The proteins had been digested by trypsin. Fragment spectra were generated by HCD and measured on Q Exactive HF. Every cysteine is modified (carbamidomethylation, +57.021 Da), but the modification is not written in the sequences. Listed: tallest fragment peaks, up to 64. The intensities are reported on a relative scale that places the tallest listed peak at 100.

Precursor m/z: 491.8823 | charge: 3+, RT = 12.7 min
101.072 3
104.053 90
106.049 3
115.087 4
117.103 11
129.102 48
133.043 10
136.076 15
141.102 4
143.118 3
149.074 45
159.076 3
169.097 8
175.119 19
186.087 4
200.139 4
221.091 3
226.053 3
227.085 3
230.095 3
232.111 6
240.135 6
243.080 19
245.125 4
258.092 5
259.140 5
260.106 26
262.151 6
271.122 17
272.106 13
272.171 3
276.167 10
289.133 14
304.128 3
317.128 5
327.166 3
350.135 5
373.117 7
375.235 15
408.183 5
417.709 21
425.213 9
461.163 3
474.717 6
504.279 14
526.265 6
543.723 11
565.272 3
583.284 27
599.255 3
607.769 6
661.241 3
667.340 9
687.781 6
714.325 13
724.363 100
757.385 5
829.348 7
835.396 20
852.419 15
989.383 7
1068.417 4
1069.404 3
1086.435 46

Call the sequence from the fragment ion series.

From precursor m/z 491.8823 and charge 3+, the neutral mass comes to 1472.625 Da.

Stepping through the y ions from the C-terminus, beginning from water plus a proton (19.018):
y1 175.119: +156.101 = R
y2 262.151: +87.032 = S
y3 425.213: +163.062 = Y
y4 526.265: +101.052 = T
y5 583.284: +57.019 = G
y6 714.325: +131.041 = M
y7 829.348: +115.023 = D
y8 989.383: +160.035 = C(+57.02)
y9 1086.435: +97.052 = P
Subtract the last y ion from the whole peptide (MH+): 387.20 = a gap, left open

What the steps support is [gap 387.20]PCDMGTYSR; they leave the rest open.

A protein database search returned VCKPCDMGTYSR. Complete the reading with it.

VC[+57.0215]K accounts for the 387.20 gap (calc. 387.194).
The whole peptide comes to 1472.621 Da, against 1472.625 measured.

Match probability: 99%
What each peak is: 175.12 y1, 262.15 y2, 425.21 y3, 526.27 y4, 583.28 y5, 714.33 y6, 829.35 y7, 989.38 y8, 1086.44 y9, 543.72 y9²⁺, 607.77 y10²⁺, 687.78 y11²⁺, 260.11 b2, 245.13 y2-NH3, 565.27 y5-H2O, 1068.42 y9-H2O, 1069.40 y9-NH3, 599.26 y10-NH3²⁺, 232.11 a2, 373.12 internal-PCD, 104.05 imm(M), 133.04 imm(C(cam)), 136.08 imm(Y)
Probable co-eluting peptide: MQGYEVTR (2+, m/z 492.23): 276.17 y2, 317.13 b3, 375.24 y3, 504.28 y4, 667.34 y5, 724.36 y6, 852.42 y7